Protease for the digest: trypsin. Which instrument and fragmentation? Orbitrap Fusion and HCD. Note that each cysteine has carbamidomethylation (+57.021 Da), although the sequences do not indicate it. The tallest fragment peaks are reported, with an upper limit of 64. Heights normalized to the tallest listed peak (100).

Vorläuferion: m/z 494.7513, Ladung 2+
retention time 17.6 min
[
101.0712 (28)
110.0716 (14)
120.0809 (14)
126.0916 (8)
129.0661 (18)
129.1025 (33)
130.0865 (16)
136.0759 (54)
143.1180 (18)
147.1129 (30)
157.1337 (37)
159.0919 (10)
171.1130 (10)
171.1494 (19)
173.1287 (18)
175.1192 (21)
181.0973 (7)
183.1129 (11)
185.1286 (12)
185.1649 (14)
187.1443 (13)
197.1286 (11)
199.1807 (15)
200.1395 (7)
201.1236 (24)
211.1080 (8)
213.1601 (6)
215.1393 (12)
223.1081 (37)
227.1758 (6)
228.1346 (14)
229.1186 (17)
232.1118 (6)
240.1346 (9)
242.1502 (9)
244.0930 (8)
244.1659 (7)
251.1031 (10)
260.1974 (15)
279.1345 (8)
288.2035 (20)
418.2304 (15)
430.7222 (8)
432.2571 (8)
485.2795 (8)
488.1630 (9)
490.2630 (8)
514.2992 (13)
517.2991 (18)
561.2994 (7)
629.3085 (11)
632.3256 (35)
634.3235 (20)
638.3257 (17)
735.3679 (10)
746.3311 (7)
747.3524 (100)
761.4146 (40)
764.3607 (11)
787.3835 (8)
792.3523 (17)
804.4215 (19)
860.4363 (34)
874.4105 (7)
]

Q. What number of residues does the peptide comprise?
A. It contains 9 residues.

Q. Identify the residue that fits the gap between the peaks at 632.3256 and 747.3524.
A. Here the gap is 115.0268, a match for aspartate (D) with its residue mass of 115.0269.

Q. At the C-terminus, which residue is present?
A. That is lysine (K).

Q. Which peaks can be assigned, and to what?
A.
101.07,a2
129.07,b2
129.10,y1-H2O
130.09,y1-NH3
147.11,y1
242.15,b3
260.20,y2
430.72,y7^2+
488.16,internal DDEQ
517.30,y4
632.33,y5
747.35,y6
860.44,y7

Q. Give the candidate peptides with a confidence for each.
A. GALDDEQLK
Match probability: 0.99
Lower-ranked matches: -

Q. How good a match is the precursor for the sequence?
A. The theoretical m/z is 494.7509, which gives an error of +0.8 ppm.

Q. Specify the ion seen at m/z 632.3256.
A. m/z 632.3256 is y5: the last 5 residues (DEQLK), charge 1+.